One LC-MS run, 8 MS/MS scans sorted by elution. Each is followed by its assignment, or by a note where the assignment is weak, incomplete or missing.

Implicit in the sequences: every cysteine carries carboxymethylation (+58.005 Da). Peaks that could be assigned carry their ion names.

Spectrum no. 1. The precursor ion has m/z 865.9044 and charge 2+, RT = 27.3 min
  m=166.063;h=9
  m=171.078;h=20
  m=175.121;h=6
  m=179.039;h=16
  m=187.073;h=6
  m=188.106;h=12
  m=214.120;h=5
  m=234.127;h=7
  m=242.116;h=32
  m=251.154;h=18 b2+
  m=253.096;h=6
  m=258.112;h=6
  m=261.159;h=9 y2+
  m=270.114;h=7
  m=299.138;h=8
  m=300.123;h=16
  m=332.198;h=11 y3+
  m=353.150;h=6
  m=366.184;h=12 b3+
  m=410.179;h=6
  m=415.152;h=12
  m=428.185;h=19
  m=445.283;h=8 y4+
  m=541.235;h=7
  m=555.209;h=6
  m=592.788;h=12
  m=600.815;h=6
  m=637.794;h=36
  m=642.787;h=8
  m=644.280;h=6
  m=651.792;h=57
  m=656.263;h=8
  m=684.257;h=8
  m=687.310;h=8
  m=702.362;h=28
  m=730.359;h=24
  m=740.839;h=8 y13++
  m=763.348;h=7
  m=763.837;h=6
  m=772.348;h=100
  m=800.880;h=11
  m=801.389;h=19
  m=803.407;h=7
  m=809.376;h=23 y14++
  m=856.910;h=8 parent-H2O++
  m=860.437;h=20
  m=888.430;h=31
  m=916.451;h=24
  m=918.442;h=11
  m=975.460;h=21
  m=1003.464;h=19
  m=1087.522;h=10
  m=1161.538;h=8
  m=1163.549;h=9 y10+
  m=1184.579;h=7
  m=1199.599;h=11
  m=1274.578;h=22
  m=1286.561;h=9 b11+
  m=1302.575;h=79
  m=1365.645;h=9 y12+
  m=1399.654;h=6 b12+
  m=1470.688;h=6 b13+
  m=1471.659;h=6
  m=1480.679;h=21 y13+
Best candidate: IHDTTGKDCQEIANK
Confidence: 0.90
Chemical formula: C70H115N21O28S; Calculated mass: 1729.7941 Da; Protein's organism: Sus scrofa

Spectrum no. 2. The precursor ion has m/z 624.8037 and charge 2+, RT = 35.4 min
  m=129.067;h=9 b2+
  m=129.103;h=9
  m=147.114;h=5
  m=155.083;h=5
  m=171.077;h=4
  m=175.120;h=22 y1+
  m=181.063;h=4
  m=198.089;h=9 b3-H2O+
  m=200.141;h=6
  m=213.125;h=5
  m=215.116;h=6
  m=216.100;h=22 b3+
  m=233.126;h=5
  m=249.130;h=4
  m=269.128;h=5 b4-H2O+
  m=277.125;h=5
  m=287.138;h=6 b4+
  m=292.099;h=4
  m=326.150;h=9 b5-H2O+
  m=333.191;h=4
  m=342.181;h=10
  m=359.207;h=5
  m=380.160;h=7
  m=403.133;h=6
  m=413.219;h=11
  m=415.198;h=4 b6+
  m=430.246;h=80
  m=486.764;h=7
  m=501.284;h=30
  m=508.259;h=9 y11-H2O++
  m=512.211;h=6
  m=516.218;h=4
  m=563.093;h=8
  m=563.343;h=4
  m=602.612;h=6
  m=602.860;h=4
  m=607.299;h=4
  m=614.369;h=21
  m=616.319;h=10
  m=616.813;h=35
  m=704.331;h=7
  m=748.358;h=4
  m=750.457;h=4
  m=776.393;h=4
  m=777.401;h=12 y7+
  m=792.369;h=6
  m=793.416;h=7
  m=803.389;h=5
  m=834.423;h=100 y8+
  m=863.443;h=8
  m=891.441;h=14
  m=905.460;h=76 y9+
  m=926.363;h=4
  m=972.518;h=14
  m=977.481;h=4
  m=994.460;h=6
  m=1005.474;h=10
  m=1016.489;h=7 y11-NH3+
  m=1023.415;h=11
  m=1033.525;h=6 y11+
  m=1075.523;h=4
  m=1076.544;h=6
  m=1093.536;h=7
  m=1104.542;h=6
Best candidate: GASAGAGGTSLM(+15.99)PR
Confidence: 0.45
Lower-ranked matches: GAASGAGGTSLM(+15.99)PR [0.25]
The peaks leave doubt about the order of one residue pair.

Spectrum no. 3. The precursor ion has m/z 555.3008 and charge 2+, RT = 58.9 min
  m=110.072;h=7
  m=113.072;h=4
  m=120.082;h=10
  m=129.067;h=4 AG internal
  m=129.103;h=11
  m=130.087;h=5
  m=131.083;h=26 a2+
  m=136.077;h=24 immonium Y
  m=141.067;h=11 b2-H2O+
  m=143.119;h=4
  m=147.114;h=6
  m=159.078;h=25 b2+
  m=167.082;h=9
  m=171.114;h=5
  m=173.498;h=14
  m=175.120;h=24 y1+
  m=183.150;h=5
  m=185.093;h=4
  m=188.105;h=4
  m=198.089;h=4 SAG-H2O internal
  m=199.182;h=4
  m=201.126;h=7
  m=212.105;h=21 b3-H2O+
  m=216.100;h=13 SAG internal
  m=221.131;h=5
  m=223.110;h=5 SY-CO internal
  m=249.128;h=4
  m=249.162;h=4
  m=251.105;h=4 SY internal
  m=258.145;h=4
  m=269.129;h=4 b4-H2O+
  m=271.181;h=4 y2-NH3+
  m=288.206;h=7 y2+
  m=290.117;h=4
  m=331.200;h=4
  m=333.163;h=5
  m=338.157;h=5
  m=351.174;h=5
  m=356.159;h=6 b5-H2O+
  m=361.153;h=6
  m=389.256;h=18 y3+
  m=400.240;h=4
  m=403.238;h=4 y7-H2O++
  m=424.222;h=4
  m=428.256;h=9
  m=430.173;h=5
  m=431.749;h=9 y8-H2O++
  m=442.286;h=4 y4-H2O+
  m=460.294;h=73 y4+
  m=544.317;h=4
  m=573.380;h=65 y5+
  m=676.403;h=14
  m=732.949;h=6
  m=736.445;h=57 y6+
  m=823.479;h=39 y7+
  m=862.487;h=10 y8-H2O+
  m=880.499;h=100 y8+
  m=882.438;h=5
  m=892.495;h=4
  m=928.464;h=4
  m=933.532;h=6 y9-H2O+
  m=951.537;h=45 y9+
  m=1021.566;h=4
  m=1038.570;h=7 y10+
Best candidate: ASAGSYIATLR
Confidence: 0.99
Chemical formula: C48H80N14O16; Calculated mass: 1108.5877 Da

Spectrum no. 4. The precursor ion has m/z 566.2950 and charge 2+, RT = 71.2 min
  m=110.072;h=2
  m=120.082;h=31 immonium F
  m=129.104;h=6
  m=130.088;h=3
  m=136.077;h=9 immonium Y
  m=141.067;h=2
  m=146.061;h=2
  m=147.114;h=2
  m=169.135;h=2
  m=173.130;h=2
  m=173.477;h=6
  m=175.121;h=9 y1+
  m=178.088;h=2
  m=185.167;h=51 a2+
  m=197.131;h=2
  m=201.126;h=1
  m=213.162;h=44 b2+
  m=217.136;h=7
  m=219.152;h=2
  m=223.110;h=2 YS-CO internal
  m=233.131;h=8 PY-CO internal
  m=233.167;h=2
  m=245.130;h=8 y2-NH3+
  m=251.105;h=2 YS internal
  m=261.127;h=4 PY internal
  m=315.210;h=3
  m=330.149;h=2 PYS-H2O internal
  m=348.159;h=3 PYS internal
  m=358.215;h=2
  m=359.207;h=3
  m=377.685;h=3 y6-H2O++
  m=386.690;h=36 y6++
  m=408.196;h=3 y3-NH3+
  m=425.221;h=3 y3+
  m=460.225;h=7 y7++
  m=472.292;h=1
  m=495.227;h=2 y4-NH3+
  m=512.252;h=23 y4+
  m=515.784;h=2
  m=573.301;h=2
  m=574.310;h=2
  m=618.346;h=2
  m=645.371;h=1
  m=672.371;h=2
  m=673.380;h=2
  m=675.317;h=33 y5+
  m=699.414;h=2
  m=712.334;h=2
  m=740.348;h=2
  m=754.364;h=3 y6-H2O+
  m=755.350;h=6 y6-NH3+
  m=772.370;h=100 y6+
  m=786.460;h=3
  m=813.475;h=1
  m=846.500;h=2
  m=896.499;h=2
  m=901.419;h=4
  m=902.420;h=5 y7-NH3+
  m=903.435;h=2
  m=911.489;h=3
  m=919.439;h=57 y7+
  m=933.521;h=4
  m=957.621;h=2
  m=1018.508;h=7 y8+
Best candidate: IVFPYSYSR
Confidence: 0.99
Chemical formula: C55H78N12O14; Calculated mass: 1130.5760 Da

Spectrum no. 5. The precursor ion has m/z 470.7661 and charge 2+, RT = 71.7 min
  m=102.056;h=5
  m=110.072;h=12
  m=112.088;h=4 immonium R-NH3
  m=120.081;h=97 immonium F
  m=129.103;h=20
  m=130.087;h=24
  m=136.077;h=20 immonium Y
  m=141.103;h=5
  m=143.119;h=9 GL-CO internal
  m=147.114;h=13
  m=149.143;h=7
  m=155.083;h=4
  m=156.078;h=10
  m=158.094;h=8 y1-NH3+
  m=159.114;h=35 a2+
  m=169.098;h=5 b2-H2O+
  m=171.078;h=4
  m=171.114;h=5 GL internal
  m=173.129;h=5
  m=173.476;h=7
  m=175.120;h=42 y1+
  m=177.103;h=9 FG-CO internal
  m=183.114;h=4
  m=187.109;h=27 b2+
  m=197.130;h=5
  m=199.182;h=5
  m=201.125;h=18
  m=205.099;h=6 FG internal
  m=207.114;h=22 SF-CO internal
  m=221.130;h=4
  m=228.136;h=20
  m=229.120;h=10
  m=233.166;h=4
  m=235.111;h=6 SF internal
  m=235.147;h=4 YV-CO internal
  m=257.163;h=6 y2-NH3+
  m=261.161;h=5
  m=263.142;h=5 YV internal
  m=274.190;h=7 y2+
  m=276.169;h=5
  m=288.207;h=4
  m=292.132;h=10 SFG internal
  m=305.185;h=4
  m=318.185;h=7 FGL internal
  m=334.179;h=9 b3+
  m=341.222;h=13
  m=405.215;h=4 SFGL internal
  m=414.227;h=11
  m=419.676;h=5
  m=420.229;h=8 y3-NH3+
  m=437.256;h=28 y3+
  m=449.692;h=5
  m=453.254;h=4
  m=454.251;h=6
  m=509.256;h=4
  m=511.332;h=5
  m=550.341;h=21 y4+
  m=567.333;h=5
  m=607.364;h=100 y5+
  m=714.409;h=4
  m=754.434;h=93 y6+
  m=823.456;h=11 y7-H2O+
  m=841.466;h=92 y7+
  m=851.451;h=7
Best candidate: VSFGLYVR
Confidence: 0.99
Chemical formula: C45H69N11O11; Calculated mass: 939.5178 Da; Protein's organism: Sus scrofa

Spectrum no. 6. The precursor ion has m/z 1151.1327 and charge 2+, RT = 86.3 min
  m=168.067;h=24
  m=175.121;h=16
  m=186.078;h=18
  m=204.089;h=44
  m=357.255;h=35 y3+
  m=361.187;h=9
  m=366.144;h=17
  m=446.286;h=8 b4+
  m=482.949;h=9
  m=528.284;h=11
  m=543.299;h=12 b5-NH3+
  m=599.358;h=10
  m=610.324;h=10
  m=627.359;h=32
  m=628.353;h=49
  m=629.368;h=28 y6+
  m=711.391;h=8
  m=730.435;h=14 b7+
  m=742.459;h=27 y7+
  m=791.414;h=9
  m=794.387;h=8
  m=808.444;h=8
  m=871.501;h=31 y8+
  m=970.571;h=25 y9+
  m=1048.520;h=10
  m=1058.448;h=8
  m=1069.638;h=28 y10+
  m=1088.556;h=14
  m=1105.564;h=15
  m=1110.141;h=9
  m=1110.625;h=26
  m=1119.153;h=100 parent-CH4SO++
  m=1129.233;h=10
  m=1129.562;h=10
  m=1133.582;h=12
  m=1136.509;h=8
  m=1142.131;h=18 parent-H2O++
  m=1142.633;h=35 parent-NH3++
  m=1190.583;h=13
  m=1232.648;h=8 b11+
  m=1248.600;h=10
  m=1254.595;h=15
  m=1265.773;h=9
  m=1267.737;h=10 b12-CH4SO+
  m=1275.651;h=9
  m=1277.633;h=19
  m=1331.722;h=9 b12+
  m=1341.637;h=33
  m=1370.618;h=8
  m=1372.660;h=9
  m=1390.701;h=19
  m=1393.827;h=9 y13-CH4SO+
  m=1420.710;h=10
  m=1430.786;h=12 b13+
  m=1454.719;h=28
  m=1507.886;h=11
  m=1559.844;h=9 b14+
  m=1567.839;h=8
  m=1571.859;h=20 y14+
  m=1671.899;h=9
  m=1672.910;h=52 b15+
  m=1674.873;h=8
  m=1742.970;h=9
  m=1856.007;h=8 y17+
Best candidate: KAVFNGLNQM(+15.99)IVVELGTNPLK
Confidence: 0.90
Chemical formula: C103H173N27O30S; Calculated mass: 2300.2562 Da

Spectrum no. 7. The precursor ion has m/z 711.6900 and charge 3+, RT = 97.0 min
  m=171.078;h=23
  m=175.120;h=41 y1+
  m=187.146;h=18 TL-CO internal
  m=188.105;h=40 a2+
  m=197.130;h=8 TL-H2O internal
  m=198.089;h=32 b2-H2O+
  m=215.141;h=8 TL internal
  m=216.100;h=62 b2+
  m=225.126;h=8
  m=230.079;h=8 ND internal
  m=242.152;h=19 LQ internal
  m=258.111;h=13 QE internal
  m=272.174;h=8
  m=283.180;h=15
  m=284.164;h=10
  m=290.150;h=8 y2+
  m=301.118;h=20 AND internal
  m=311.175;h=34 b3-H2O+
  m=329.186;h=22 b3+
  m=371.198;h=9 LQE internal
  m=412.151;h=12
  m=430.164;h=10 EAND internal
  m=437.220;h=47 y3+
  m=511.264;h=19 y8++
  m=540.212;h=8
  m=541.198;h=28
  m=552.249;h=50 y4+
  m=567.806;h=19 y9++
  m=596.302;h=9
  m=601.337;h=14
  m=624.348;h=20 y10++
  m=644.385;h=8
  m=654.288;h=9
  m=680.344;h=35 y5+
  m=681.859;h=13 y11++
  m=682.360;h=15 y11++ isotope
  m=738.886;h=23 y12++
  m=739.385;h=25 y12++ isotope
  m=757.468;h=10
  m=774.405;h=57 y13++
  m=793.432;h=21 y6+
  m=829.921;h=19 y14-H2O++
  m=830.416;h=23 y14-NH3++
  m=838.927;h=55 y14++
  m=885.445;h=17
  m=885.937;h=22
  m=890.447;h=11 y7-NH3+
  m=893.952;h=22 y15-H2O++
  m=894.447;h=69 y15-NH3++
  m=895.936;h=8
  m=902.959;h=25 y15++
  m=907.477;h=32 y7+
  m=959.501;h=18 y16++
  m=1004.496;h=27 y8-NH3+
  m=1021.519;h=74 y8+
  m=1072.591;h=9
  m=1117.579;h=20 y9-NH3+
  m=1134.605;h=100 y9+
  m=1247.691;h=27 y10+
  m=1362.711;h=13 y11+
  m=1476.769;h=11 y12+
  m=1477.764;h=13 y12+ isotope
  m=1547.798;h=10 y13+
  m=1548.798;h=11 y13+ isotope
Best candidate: NTLQEANDILNNLKDFDR
Confidence: 0.99
Chemical formula: C90H145N27O33; Calculated mass: 2132.0498 Da

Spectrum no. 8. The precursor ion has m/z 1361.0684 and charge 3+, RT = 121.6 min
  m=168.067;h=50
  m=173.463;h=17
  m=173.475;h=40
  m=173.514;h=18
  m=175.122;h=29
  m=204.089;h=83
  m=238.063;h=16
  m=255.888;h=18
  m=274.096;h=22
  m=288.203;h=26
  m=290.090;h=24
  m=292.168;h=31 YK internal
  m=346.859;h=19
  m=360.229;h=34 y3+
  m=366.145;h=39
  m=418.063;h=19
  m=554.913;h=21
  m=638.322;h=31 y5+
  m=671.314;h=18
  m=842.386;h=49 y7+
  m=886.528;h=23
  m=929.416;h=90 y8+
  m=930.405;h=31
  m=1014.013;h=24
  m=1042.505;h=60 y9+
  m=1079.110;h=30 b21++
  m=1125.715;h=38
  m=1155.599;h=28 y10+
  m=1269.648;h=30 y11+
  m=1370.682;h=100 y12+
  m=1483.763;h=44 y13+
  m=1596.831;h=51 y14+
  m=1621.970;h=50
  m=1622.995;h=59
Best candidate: IVYKPVSVAGPTLETFVGANINTILITNLLSGM(+15.99)DYNVK
Confidence: 0.90
Chemical formula: C186H302N44O56S; Calculated mass: 4080.1857 Da

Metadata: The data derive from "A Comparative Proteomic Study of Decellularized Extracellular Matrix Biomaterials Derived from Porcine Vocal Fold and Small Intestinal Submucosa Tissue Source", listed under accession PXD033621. In terms of species, the sample is from Sus scrofa. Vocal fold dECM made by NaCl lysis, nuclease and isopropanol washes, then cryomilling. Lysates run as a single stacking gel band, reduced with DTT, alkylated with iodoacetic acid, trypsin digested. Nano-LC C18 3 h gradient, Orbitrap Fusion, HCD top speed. The sample: material: small intestinal submucosa; treatment: decellularized (commercial). Proteolytic enzyme: trypsin. The experiment used Orbitrap Fusion as its mass spectrometer.